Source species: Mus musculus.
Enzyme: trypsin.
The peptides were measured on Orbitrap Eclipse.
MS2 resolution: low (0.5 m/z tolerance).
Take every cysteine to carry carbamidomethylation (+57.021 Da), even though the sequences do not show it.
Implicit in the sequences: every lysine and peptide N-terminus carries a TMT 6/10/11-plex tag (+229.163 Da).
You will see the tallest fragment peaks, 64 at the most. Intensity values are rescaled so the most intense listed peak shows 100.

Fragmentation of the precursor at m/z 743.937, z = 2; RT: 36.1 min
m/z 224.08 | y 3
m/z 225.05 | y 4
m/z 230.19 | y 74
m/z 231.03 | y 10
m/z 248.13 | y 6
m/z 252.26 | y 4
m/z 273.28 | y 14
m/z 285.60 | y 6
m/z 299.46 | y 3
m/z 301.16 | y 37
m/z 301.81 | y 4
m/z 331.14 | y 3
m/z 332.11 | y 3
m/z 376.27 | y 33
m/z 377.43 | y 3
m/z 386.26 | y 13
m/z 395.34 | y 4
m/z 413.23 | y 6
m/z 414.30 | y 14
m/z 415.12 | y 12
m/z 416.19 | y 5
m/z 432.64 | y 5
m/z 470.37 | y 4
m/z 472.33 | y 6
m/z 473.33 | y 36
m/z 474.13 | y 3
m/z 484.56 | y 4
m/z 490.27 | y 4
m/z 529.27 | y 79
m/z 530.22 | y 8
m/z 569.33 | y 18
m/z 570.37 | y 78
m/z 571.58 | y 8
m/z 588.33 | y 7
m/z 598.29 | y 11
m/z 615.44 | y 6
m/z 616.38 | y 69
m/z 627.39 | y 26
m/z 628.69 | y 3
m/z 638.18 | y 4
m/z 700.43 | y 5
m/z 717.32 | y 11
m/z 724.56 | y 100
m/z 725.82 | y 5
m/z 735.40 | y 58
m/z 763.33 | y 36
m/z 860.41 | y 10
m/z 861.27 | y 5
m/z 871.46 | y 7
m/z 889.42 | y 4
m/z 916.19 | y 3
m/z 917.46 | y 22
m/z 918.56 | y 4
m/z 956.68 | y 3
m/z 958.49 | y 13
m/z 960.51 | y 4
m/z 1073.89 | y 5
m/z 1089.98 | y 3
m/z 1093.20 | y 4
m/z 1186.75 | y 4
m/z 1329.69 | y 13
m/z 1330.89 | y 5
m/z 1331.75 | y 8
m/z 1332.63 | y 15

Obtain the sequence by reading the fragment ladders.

For precursor m/z 743.937 and charge 2+: neutral mass 1485.859 Da.

y series | from C-terminus | start H2O + H+ (19.018):
y1 376.27: +357.25 = K(+229.16)
y2 473.33: +97.06 = P
y3 570.37: +97.04 = P
y4 627.39: +57.02 = G
y5 724.56: +97.17 = P
y6 871.46: +146.90 = F
y7 958.49: +87.03 = S
y9 1186.75: +228.26 = a gap consistent with D + L/I, or E + V, or M + P, or N + N
MH+ minus the last y ion: 300.12 = A with the terminal +229.16

b series, N-terminal residue first, counted from a proton (1.007):
b1 301.16: +300.15 = A with the terminal +229.16
b2 414.30: +113.14 = L/I
b3 529.27: +114.97 = D
b4 616.38: +87.11 = S
b5 763.33: +146.95 = F
b6 860.41: +97.08 = P
b7 917.46: +57.05 = G
Subtracting water and the last b ion from MH+: 551.40 = residues not identified by this step

Matched to ALDSFPGPPK, 1485.860 Da calc. The ladders do not distinguish L from I.

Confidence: almost certain, 99%
Labelled peaks: y5 = 724.56, b3 = 529.27, y3 = 570.37, b4 = 616.38, b1 = 301.16, b5 = 763.33, y2 = 473.33, y1 = 376.27, y4 = 627.39, b7 = 917.46, b2 = 414.30, a1 = 273.28, y7 = 958.49, a2 = 386.26, b4-H2O = 598.29, b6 = 860.41, b3 iso1 = 530.22, y6 = 871.46, a4 = 588.33, b6 iso1 = 861.27, b7 iso1 = 918.56, y9 = 1186.75, y1 iso1 = 377.43